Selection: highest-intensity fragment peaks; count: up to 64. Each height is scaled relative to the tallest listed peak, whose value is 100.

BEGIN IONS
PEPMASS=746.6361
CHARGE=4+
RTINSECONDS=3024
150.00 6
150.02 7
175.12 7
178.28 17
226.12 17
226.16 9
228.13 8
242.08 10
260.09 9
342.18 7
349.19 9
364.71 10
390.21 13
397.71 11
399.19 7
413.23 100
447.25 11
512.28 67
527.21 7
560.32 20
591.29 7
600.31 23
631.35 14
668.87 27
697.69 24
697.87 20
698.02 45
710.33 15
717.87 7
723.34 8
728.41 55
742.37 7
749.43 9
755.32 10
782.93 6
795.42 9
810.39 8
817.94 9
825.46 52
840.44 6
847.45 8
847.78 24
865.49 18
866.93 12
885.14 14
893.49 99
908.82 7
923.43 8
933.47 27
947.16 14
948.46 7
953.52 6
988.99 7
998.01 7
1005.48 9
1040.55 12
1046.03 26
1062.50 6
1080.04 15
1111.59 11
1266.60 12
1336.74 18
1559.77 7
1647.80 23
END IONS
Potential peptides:
1) GSDALRPPVPQGEDEVPKASGAPPAGLGSAR	firm, 99%
Modified residues: none
Elemental formula: C127H207N39O44
Calculated mass: 2982.5159 Da
Precursor error: -0.2 ppm
Matched intensity: 79%
From protein: EH domain-binding protein 1-like protein 1 (EHBP1L1, Q8N3D4)
Protein positions: 309-339
Neutral mass: 2982.515 Da
Order not shown by the fragments: G1-S2, P10-Q11, G12-E13, E15-V16, P17-K18, G21-A22, G26-L27, G28-A30
Identified fragments: 175.12 [y1], 390.21 [y4], 560.32 [y6], 631.35 [y7], 728.41 [y8], 364.71 [y8 2+], 825.46 [y9], 413.23 [y9 2+], 953.52 [y11], 1040.55 [y12], 1111.59 [y13], 1336.74 [y15], 668.87 [y15 2+], 782.93 [y17 2+], 840.44 [y18 2+], 933.47 [y20 2+], 1046.03 [y22 2+], 697.69 [y22 3+], 795.42 [y25 3+], 847.45 [y26 3+], 885.14 [y27 3+], 908.82 [y28 3+], 947.16 [y29 3+], 260.09 [b3], 600.31 [b6], 349.19 [b7 2+], 397.71 [b8 2+], 893.49 [b9], 447.25 [b9 2+], 1647.80 [b16], 1080.04 [b22 2+], 988.99 [y21-NH3 2+], 242.08 [b3-H2O], 865.49 [a9], 226.12 [PQ internal], 226.16 [PK internal], 228.13 [GLG internal], 512.28 [PKASGA internal], 527.21 [PQGED internal], 698.02 [y22 3+ 13C]

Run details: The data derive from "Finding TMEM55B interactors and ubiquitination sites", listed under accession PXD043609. The analysed material came from Homo sapiens. The proteins underwent trypsin digestion. Which instrument and fragmentation? Orbitrap Fusion Lumos and HCD.